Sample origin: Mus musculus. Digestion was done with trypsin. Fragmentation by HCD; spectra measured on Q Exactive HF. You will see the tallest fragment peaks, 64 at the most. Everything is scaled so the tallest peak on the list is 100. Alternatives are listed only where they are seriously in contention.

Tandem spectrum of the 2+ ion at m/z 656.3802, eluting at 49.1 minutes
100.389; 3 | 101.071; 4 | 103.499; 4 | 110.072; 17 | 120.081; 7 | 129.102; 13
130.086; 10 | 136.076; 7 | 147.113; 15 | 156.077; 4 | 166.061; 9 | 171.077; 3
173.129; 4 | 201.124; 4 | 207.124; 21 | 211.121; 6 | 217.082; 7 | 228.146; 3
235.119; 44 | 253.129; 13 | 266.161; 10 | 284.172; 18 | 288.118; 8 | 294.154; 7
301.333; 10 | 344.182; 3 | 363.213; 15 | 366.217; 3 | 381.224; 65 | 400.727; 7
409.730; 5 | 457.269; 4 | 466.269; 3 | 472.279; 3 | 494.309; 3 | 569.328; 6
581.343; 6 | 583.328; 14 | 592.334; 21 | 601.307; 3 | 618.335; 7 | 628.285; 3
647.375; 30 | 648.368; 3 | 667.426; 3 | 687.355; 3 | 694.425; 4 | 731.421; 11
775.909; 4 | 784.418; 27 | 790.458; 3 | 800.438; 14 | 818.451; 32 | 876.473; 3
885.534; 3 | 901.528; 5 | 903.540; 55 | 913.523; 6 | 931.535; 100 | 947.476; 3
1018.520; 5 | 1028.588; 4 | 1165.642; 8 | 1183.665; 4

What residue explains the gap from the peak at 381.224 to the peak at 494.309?
A difference of 113.085 is observed; it matches leucine or isoleucine (L/I), residue mass 113.084.

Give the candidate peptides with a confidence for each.
ARNYLLSLPHK [very high, 99%]

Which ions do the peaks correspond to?
110.072 = immonium H | 129.102 = y1-18 | 130.086 = y1-17 | 136.076 = immonium Y | 147.113 = y1 | 173.129 = int(LS-28) | 201.124 = int(LS) | 207.124 = int(PH-28) | 211.121 = b2-17 | 228.146 = b2 | 235.119 = int(PH) | 266.161 = y2-18 | 284.172 = y2 | 363.213 = y3-18 | 366.217 = b6^2 | 381.224 = y3 | 400.727 = b7-18^2 | 409.730 = b7^2 | 457.269 = b8-18^2 | 466.269 = b8^2 | 494.309 = y4 | 581.343 = y5 | 583.328 = b10^2 | 601.307 = b5-17 | 618.335 = b5 | 647.375 = p-18^2 | 694.425 = y6 | 731.421 = b6 | 790.458 = a7 | 800.438 = b7-18 | 818.451 = b7 | 903.540 = a8 | 913.523 = b8-18 | 931.535 = b8 | 1028.588 = b9 | 1165.642 = b10